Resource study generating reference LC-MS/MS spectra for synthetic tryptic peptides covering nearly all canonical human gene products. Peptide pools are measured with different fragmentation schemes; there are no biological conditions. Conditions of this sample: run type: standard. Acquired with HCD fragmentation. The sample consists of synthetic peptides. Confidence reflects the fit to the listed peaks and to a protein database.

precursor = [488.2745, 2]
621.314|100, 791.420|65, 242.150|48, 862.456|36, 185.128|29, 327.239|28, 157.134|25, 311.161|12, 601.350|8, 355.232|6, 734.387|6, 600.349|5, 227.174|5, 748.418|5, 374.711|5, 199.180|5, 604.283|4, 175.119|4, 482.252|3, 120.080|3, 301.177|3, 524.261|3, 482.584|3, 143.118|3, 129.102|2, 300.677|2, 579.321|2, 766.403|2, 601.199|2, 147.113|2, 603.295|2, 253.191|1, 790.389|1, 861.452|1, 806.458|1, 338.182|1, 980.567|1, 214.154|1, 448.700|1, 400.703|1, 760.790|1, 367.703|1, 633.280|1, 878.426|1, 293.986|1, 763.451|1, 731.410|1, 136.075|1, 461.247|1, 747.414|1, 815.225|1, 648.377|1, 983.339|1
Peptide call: IAGLPWYR (confident, 99%)
Formula: C48H70N12O10 | Monoisotopic mass: 974.5338 Da | Precursor error: +0.7 ppm | Observed mass: 974.534 Da | Residues whose order the peaks leave open: none
Identified fragments: Imm-Y = 136.08; a2 = 157.13; y1 = 175.12; b2 = 185.13; a3 = 214.15; b3 = 242.15; y4^2 = 311.16; a4 = 327.24; y2 = 338.18; b4 = 355.23; y5^2 = 367.70; y3 = 524.26; y4-NH3 = 604.28; y4 = 621.31; y6 = 791.42; y7 = 862.46